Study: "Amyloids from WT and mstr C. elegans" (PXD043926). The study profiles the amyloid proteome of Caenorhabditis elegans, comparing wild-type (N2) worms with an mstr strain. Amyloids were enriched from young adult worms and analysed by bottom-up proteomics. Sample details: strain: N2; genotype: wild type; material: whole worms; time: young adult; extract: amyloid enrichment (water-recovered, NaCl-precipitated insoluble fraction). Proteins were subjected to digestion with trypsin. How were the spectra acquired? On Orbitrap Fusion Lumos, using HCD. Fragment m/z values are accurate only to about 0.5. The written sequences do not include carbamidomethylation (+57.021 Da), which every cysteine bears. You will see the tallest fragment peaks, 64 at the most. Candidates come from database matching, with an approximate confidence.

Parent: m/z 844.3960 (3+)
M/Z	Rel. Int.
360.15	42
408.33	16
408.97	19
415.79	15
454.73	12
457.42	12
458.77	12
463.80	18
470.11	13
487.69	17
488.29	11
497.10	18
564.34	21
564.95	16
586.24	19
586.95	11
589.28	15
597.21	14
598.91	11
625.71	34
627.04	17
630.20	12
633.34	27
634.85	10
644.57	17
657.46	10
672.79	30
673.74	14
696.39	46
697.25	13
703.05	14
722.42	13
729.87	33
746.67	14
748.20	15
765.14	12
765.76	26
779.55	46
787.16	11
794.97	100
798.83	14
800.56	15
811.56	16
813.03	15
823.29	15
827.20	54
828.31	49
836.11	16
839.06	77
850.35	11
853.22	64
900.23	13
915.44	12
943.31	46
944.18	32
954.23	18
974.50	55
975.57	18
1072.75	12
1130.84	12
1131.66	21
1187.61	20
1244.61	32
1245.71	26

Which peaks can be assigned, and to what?
- 360.15: y3 +ANR
- 497.10: y4 +H
- 696.39: y6 +AQ
- 827.20: y7 +M
- 974.50: y8 +F
- 1187.61: y11 +GGV
- 1244.61: y12 +G
- 415.79: y12^3+
- 703.05: y13^2+ +C
- 746.67: y14^2+ +S
- 794.97: y15^2+ +P
- 1131.66: y20^2+
- 408.33: b6^2+
- 943.31: b7 +Q
- 564.34: b9^2+ +PS
- 644.57: b10^2+ +C
- 672.79: b11^2+ +G
- 729.87: b13^2+ +GG
- 779.55: b14^2+ +V
- 853.22: b15^2+ +F
- 954.23: b17^2+ +MA
- 697.25: y6 isotope
- 944.18: b7 isotope
- 975.57: y8 isotope
- 1245.71: y12 isotope

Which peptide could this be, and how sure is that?
LRKECQQPSCGGGVFMAQHANR [99%]

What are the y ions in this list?
y3, y4, y6, y7, y8, y11, y12, y13, y14, y15 and y20.